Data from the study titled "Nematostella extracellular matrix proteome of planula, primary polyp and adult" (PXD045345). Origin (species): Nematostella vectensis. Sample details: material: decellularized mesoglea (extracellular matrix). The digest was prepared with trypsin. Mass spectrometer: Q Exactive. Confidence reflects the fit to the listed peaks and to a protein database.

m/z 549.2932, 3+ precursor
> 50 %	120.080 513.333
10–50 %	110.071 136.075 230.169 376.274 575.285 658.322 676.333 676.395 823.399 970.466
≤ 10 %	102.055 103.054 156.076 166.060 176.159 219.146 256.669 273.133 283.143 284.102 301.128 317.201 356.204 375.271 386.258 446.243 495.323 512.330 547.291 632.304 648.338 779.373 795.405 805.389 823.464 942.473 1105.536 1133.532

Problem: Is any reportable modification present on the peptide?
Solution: Yes. Modification list: a TMT 6/10/11-plex tag on the N-terminus and a TMT 6/10/11-plex tag on K9.

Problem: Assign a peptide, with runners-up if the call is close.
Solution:
1. (tmt)-SEETFFYHK(tmt) | almost certain, 99%

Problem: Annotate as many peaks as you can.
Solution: 102.055 is immonium E, 110.071 is immonium H, 120.080 is immonium F, 136.075 is immonium Y, 230.169 is whole tag, 273.133 is internal-YH-CO, 301.128 is internal-YH, 317.201 is b1, 376.274 is y1, 446.243 is b2, 495.323 is y2-H2O, 513.333 is y2, 547.291 is a3, 575.285 is b3, 648.338 is a4, 658.322 is b4-H2O, 676.333 is b4, 676.395 is y3, 795.405 is a5, 805.389 is b5-H2O, 823.399 is b5, 823.464 is y4, 942.473 is a6, 970.466 is b6, 1105.536 is a7, 1133.532 is b7

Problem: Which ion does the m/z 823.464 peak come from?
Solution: Peak at m/z 823.464, assigned y4: the last 4 residues (FYHK), charge 1+.

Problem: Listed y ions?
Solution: y1, y2, y3 and y4.